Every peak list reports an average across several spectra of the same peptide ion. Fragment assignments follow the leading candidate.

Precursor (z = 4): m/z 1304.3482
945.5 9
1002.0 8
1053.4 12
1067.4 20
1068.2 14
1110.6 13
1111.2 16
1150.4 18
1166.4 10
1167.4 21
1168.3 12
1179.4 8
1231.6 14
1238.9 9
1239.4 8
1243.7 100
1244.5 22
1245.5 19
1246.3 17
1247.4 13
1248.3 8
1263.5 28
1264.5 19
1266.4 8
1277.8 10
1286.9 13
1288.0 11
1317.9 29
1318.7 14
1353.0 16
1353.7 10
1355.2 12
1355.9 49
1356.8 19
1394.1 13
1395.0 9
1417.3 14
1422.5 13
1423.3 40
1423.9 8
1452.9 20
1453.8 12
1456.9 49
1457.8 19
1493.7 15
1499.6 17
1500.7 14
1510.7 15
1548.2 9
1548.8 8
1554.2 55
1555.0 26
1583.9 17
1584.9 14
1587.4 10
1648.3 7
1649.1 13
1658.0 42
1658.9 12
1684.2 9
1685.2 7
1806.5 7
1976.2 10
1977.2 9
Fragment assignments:
1150.4 b10
1263.5 b11
1264.5 b11 13C
1355.9 y36³⁺
1394.1 y37³⁺
1423.3 y38³⁺
1456.9 y39³⁺
1510.7 y27²⁺
1548.8 b28-H2O²⁺
1554.2 y41³⁺
1649.1 y29²⁺
1658.0 y44³⁺
1684.2 y30²⁺ or b45-H2O³⁺
Peptide: NEPDVYETSDLPEDDQAEFDAEELSSTSVEHIIVNPNAAYDKFKDK
Confidence in the match: 0.90
Modifications: none
Formula: C226H337N55O87
Calculated mass: 5213.3637 Da
Bonds covered: 9 of 45
Taxon: Rattus norvegicus

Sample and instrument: Biological source: Rattus norvegicus. Fragmentation used: CID. Expect fragment mass errors of up to 0.5 m/z.